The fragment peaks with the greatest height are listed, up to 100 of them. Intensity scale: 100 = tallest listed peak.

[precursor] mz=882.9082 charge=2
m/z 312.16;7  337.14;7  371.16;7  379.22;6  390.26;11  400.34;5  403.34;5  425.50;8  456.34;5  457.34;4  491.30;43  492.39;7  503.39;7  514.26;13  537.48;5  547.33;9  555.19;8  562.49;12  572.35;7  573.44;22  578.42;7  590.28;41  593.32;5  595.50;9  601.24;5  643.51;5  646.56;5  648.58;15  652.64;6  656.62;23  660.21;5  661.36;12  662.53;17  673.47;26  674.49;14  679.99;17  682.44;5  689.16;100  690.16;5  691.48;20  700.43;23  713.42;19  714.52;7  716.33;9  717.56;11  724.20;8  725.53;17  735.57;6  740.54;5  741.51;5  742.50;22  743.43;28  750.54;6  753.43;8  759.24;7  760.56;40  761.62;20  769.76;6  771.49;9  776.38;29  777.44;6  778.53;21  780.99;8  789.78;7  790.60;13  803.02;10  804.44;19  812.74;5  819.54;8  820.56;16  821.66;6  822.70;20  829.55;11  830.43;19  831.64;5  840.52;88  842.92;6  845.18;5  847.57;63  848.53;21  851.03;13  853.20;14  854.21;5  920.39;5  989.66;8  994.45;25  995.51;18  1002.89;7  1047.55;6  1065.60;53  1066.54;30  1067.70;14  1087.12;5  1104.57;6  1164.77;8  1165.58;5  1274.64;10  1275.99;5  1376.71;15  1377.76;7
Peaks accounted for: {"390.26": "y3 +NTR", "491.30": "y4 +T", "590.28": "y5 +V", "661.36": "y6 +A", "776.38": "y7 +D", "847.57": "y8 +A", "994.45": "y9 +M[Oxidation]", "1065.60": "y10 +A", "1376.71": "y13 +PDV", "689.16": "y13^2+", "601.24": "b6", "700.43": "b7 +V", "771.49": "b8 +A", "989.66": "b10 +M[Oxidation]A", "1104.57": "b11 +D", "1274.64": "b13 +AV", "572.35": "y5-18", "829.55": "y8-18", "1047.55": "y10-18", "371.16": "b4-18", "682.44": "b7-18", "753.43": "b8-18", "573.44": "a6 or y5-17", "830.43": "y8-17 or y16-18^2+", "492.39": "y4 13C", "777.44": "y7 13C", "848.53": "y8 13C", "995.51": "y9 13C", "1066.54": "y10 13C", "1377.76": "y13 13C"}
Putative peptide: SVSDPDVAM[Oxidation]ADAVTNTR - firm
Calculated mass: 1763.7996 Da; Explained intensity: 44%; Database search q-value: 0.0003; Neutral mass: 1763.802 Da; Order not fixed by the main ion series: S1-D4, P5-D6, N15-R17

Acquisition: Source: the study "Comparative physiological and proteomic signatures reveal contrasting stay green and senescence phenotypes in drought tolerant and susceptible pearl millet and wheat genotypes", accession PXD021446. The study's record names Triticum aestivum and [Pennisetum] glaucum subsp. monodii. Conditions of this sample: extract: total protein, SDS-PAGE pre-fractionated, in-gel tryptic digest. Proteolysis was carried out with trypsin. Mass spectrometer: LTQ Orbitrap Elite. Fragmentation method: CID. The fragment scans are low resolution (about ±0.5 m/z).